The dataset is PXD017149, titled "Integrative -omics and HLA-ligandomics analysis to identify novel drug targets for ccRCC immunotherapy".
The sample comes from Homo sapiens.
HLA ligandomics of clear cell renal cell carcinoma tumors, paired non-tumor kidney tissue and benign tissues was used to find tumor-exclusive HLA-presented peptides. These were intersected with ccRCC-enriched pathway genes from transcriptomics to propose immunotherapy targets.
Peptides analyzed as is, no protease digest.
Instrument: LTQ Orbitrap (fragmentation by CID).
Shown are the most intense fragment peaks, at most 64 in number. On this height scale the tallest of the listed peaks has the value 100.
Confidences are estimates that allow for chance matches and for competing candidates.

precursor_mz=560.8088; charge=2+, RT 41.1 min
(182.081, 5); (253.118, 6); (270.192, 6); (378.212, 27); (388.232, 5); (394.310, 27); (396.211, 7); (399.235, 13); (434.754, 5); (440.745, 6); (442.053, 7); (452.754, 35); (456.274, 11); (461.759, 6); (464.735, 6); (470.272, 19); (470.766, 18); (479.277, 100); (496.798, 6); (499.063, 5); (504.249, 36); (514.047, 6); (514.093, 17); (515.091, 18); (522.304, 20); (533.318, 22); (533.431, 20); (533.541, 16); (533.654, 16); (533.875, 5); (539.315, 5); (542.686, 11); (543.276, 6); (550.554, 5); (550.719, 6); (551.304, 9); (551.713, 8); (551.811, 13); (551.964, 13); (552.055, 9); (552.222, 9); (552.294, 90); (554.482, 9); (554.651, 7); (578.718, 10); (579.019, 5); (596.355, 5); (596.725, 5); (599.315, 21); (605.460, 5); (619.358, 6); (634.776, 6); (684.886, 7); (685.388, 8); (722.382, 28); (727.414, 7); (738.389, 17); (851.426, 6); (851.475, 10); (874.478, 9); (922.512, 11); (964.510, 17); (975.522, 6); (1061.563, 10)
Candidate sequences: {"RLEAERIAY": 0.99}
Modified residues: none | Formula: C49H81N15O15 | Monoisotopic mass: 1119.6037 Da | Precursor mass error: -0.5 ppm | Matched intensity: 34% | Source protein: Caldesmon (CALD1, Q05682) | Taxon: Homo sapiens | Observed mass: 1119.603 Da | Residues whose order the peaks leave open: none
Fragment annotation:
y1 182.081
y2 253.118
b2 270.192
b6++ 378.212
b3 399.235
b7++ 434.754
b8-NH3++ 461.759
b4 470.272
y4 522.304
parent-NH3++ 552.294
b5 599.315
y6 722.382
b6-NH3 738.389
y7 851.426
b7-NH3 851.475
b8-NH3 922.512
y8 964.510